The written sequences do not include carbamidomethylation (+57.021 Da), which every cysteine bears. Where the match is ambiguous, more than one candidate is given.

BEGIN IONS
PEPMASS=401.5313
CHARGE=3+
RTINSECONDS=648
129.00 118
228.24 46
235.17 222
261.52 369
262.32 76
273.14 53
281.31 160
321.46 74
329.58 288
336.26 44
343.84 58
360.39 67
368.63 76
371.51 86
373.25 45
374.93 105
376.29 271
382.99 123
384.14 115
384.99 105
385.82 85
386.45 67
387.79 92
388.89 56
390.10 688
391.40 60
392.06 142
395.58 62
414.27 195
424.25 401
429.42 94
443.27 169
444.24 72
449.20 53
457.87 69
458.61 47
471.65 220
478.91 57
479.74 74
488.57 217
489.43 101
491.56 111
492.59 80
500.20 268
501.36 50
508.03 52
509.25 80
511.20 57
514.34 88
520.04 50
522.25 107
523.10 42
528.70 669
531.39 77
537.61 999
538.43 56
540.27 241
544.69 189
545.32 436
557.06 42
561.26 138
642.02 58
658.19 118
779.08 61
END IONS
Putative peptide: ARGEMPHYGGK [firm]
Elemental formula: C51H79N17O15S
Calculated monoisotopic mass: 1201.5662 Da
Explained intensity: 39%
Cleavages seen: 8 of 10
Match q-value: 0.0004
Organism: Trichococcus patagoniensis
Precursor neutral mass: 1201.572 Da
Assignments: 390.10 -> b7(2+) | 528.70 -> b10(2+) | 545.32 -> b5 | 424.25 -> y4 | 329.58 -> y6(2+) | 500.20 -> b9(2+) | 471.65 -> b8(2+) | 488.57 -> y9(2+) | 414.27 -> b4 | 281.31 -> y5(2+) | 561.26 -> y5 | 273.14 -> b5(2+) | 228.24 -> b2

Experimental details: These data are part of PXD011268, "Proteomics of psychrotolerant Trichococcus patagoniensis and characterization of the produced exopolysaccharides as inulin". The analysed material came from Trichococcus patagoniensis. The study examines cold adaptation in the psychrotolerant bacterium Trichococcus patagoniensis, which grows best at 30 °C but can grow below 0 °C and produces exopolysaccharide in the cold. Proteomes of cells grown at 0 °C and 30 °C were compared in quadruplicate cultures. Each sample was split into 4 gel slices, and the exopolysaccharide was characterised. Conditions of this sample: strain: DSM 18806T; material: cells; treatment: growth at 0 °C; extract: French press lysate, in-gel tryptic digest; fraction: gel slice b. The protein sample was treated with trypsin for digestion. Fragment spectra were generated by CID and measured on LTQ Orbitrap. MS2 resolution: low (0.5 m/z tolerance).